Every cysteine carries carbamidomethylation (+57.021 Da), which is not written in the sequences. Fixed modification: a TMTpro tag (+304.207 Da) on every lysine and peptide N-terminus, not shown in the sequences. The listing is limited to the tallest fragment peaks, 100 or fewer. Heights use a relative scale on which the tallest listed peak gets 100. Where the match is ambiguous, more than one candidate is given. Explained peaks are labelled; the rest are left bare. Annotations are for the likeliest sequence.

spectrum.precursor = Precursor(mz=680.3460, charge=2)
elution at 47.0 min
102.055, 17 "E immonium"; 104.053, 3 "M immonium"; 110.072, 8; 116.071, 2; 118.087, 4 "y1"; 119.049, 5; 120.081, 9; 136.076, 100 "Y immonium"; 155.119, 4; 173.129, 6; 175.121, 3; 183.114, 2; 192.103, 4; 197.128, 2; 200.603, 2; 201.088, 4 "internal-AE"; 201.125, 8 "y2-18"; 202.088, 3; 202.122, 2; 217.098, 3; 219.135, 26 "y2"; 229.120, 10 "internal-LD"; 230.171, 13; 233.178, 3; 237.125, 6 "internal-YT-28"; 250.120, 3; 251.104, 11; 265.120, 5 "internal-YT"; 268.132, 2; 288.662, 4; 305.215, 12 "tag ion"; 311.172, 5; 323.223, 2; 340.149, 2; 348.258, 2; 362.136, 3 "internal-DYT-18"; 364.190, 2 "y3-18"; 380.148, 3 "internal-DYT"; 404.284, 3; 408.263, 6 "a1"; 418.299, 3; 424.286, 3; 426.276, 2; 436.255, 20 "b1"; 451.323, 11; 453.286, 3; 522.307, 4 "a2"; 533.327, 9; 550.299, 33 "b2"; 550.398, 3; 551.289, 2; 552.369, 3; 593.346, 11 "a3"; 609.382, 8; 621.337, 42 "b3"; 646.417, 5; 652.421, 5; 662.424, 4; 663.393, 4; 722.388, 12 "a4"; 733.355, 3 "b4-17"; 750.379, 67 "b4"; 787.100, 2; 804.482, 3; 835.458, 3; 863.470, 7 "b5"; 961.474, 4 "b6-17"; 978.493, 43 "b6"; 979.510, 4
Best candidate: MNAELDYTV (very strong, 99%)
Elemental formula: C53[13C]7H95N11[15N]2O20S
Calculated monoisotopic mass: 1358.6713 Da
Error: +4.5 ppm
Intensity explained: 71%
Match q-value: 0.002
Taxon: Mus musculus
Precursor neutral mass: 1358.677 Da
Stretches of unproven order: none

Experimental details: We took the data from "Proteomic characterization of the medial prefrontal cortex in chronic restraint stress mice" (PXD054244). The material is from Mus musculus. Sample conditions: material: medial prefrontal cortex. Protein cleavage by trypsin. Instrument | Orbitrap Fusion Lumos.